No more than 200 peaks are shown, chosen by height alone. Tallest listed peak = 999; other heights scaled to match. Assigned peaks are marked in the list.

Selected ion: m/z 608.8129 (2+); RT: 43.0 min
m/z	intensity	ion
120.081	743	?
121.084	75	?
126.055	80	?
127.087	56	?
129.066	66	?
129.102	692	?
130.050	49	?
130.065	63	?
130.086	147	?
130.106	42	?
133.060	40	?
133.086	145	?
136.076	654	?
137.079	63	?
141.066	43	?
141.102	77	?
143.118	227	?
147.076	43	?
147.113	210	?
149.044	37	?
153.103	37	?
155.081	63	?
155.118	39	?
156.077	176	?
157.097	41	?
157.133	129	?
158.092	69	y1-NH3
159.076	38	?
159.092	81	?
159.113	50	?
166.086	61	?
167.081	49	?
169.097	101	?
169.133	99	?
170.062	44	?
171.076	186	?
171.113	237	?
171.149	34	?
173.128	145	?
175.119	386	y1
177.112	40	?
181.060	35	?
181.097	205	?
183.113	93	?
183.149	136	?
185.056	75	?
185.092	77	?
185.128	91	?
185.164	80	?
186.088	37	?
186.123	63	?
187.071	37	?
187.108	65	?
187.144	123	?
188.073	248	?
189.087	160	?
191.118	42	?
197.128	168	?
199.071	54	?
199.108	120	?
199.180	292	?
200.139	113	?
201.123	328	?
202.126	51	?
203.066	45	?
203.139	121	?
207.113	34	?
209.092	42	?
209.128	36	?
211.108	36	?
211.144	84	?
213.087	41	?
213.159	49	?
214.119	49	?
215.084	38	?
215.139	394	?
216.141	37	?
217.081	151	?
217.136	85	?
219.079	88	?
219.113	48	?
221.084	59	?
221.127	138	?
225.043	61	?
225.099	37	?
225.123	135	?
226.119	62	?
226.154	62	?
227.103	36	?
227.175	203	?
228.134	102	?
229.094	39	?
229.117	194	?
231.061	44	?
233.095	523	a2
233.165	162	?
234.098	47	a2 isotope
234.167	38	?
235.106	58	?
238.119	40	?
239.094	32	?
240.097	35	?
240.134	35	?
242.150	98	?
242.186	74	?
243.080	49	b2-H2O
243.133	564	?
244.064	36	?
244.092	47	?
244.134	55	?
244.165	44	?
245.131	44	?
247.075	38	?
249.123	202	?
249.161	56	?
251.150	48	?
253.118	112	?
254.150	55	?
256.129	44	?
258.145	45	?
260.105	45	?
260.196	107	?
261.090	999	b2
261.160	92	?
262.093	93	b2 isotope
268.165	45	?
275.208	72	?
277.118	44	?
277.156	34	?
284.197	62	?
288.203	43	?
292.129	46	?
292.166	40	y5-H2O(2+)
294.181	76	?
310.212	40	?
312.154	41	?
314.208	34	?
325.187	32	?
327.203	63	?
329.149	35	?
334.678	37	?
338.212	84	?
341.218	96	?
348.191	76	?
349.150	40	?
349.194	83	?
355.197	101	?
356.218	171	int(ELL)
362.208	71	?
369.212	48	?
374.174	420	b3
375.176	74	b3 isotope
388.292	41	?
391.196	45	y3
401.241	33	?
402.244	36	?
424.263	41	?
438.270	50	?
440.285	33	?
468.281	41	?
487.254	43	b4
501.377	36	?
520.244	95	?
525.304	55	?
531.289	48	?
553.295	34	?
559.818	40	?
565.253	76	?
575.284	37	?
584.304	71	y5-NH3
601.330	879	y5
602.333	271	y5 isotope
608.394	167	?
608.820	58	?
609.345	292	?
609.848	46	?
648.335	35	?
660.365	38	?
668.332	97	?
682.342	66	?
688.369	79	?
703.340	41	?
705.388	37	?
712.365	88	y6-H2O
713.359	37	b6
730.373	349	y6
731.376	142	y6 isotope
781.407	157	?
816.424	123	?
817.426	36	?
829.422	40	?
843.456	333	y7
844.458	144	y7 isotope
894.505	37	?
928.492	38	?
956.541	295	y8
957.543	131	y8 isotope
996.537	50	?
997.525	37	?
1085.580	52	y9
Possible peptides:
1. MELLEPLSER (99%)
Molecular formula: C52H89N13O18S | Monoisotopic mass: 1215.6169 Da | Error: -4.7 ppm | Bond coverage: 8 of 9 | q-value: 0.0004 | From protein: Spectrin beta chain, non-erythrocytic 1 (Sptbn1, Q62261) | Precursor neutral mass: 1215.611 Da

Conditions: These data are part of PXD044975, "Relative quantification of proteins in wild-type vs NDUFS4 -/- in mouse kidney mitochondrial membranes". The specimen is from Mus musculus. Sample details: material: kidney mitochondrial membranes; genotype: Ndufs4 knockout (-/-); health: Leigh syndrome model; time: age 4-5 weeks. Digestion of the proteins employed trypsin. Mass spectrometer Q Exactive HF, fragmentation HCD.